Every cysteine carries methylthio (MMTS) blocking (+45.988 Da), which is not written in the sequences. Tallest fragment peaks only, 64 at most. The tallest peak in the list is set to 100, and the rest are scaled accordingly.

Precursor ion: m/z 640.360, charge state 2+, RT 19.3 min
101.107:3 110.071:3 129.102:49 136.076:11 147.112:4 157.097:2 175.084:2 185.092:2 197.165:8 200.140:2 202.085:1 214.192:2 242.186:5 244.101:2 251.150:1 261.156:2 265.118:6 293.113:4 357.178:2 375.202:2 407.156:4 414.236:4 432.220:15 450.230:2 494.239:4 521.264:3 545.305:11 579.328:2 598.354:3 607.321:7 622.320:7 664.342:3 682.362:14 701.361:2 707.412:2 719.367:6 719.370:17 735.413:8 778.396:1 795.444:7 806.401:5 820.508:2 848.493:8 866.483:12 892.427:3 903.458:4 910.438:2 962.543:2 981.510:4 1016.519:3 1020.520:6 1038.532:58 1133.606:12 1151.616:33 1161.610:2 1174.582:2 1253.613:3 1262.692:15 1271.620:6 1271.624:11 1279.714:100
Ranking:
1. KIGDALHIGGGNK (confident)
PTMs: none
Matched intensity: 71%
Bonds covered: 12 of 12
Protein: Dehydrin HIRD11 (HIRD11, Q9SLJ2)
Organism: Arabidopsis thaliana
Neutral mass: 1278.705 Da
Peak annotations: 1279.714 precursor | 1038.532 y11 | 129.102 y1-H2O | 1151.616 y12 | 432.220 y5 | 682.362 y7 | 1133.606 b12 | 866.483 y9 | 545.305 y6 | 848.493 b8 | 735.413 b7 | 795.444 y8 | 1020.520 y11-H2O | 242.186 b2 | 414.236 b4 | 981.510 y10 | 147.112 y1 | 101.107 a1 | 598.354 b6 | 110.071 H immonium | 820.508 a8 | 375.202 y4 | 357.178 internal IGDA | 214.192 a2 | 962.543 b10 | 261.156 y2 | 251.150 internal LH

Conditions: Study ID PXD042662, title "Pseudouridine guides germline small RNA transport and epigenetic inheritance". Source species: Arabidopsis thaliana. Recorded for this sample: extract: anti-GFP immunoprecipitation. The peptides result from digestion with trypsin. Note that the instrument was Orbitrap Exploris 480.